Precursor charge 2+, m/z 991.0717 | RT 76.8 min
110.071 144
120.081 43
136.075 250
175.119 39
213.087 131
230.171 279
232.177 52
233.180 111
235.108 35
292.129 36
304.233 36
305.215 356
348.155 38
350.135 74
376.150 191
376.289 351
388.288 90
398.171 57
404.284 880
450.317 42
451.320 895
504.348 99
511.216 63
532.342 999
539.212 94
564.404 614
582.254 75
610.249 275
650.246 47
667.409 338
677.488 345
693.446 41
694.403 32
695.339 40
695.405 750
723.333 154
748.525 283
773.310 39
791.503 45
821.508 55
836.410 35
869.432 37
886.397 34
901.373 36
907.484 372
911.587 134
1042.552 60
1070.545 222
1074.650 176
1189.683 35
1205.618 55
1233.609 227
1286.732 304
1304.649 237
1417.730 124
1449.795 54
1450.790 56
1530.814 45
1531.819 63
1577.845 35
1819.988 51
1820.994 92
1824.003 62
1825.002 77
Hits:
- (+304.21)-VQYPDYYAIIK(+304.21) | almost certain, 99%
Theoretical neutral mass: 1980.1217 Da
Mass error: +3.6 ppm
Cleavages seen: 10 of 10
From protein: Protein polybromo-1 (PBRM1, Q86U86)
Residues: 215-225
Observed mass: 1980.129 Da
Marked peaks: 532.342 = b2, 451.320 = y1, 404.284 = b1, 695.405 = b3, 564.404 = y2, 907.484 = b5, 305.215 = intact tag, 376.289 = a1, 677.488 = y3, 667.409 = a3, 1286.732 = y8, 748.525 = y4, 610.249 = internal PDYYA, 136.075 = imm(Y), 1304.649 = b8, 1233.609 = b7, 1070.545 = b6, 376.150 = internal YPD, 1074.650 = y6, 723.333 = internal PDYYAI, 911.587 = y5, 213.087 = internal PD, 1417.730 = b9, 504.348 = a2, 539.212 = internal YPDY, 1531.819 = b10 isotope, 1042.552 = a6, 398.171 = internal YYA, 1450.790 = y9 isotope, 1205.618 = a7, 1449.795 = y9, 1530.814 = b10, 292.129 = internal QY, 1189.683 = y7, 235.108 = internal YA, 1577.845 = y10

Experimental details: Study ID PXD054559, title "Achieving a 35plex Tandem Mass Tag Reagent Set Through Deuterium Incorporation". Origin (species): Homo sapiens. Conditions of this sample: material: cells. Proteins were subjected to digestion with trypsin. Frag. method: HCD.